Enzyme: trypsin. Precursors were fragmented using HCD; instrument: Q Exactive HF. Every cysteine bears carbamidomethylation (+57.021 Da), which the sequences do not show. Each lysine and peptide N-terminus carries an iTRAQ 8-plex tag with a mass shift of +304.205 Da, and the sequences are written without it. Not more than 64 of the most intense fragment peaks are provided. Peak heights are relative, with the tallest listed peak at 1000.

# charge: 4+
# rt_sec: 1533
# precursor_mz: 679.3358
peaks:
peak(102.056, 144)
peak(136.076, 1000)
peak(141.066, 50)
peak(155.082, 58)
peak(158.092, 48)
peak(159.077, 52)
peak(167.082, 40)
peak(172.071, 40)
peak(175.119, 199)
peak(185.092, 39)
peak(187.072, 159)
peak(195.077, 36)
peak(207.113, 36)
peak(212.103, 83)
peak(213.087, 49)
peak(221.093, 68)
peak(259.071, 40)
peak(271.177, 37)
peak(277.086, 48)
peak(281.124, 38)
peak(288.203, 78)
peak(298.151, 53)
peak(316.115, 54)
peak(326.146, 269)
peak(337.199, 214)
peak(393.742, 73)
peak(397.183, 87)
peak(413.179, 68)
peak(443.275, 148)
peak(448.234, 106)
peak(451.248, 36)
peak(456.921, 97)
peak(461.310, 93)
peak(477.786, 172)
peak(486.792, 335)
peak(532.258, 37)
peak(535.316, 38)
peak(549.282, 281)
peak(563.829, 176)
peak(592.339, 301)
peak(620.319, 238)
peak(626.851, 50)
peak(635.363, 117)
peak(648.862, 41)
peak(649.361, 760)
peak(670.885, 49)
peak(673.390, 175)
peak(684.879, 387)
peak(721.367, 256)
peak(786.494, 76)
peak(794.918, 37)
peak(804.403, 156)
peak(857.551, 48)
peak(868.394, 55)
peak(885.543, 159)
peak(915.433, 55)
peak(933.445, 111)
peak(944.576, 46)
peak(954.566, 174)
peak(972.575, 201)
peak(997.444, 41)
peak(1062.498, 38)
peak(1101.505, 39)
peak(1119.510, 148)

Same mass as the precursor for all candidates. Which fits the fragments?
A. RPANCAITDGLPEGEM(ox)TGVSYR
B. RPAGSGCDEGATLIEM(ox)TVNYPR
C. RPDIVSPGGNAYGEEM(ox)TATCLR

RPDIVSPGGNAYGEEM(ox)TATCLR, listed as C. Matched ions (b and y): 2 for A, 3 for B and 22 for C.

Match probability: 99%
Annotation: immonium E at 102.056; immonium Y at 136.076; int PG at 155.082; y1-NH3 at 158.092; int GE-CO at 159.077; int SP-H2O at 167.082; int GN at 172.071; y1 at 175.119; int SP at 185.092; int GE at 187.072; int PGG at 212.103; int PD at 213.087; int YG at 221.093; y2-NH3 at 271.177; int EM(ox) at 277.086; y2 at 288.203; int GEE at 316.115; int PGGN at 326.146; b3++ at 337.199; b4++ at 393.742; int PGGNA at 397.183; b5++ at 443.275; y3 at 448.234; b1 at 461.310; b6-H2O++ at 477.786; b6++ at 486.792; y4-NH3 at 532.258; b7++ at 535.316; y4 at 549.282; b8++ at 563.829; b9++ at 592.339; y5 at 620.319; b10++ at 649.361; b3 at 673.390; b11++ at 684.879; y6 at 721.367; b13++ at 794.918; y7-CH4SO at 804.403; a5 at 857.551; y7 at 868.394; b5 at 885.543; y8-CH4SO at 933.445; a6 at 944.576; b6-H2O at 954.566; b6 at 972.575; y8 at 997.444; y10-CH4SO at 1119.510